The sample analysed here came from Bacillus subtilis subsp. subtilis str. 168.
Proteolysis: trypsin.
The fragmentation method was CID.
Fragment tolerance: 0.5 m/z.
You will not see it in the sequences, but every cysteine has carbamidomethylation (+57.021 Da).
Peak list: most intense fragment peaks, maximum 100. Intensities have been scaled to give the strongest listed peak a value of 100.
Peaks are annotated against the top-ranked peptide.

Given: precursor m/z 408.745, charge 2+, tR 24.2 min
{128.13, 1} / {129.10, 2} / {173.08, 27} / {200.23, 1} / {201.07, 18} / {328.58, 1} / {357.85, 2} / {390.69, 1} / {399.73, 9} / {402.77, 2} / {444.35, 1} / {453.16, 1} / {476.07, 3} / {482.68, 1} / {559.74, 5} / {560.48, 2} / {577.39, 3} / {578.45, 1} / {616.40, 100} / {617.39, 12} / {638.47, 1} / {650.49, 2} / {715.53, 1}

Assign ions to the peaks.
y6 = 616.40 | b2 +TV = 201.07 | a2 = 173.08 | precursor-H2O^2+ = 399.73 | y6 isotope = 617.39

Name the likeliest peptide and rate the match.
TVGDIIAK 99%